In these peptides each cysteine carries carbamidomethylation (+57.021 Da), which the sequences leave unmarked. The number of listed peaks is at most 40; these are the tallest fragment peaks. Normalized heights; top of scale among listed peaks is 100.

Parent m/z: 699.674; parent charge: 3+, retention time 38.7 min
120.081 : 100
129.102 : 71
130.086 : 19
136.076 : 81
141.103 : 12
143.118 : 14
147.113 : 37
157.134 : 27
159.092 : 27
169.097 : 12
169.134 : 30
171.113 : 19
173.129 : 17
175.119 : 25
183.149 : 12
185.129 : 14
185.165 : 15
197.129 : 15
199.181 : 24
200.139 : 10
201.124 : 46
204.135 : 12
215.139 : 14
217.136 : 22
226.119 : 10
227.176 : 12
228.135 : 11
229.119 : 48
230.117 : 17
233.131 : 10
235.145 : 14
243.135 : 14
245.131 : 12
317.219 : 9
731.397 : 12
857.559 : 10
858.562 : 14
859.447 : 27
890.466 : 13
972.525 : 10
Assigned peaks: 120.081 = F immonium | 129.102 = y1-H2O | 130.086 = y1-NH3 | 147.113 = y1 | 204.135 = y2 | 228.135 = int. GGL | 230.117 = b2 | 317.219 = y3 | 731.397 = y7 | 859.447 = y9 | 972.525 = y10
ID: TQSAFSEGGLM(+15.99)IGAGLEDLGK
Est. probability: 0.90
Also possible: n/a
Modified residues: oxidation on M11
Elemental formula: C89H145N23O33S
Calculated mass: 2096.0096 Da
Precursor neutral mass: 2096.000 Da

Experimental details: Digest: trypsin. The instrument in this experiment was Q Exactive HF; ions were fragmented by HCD.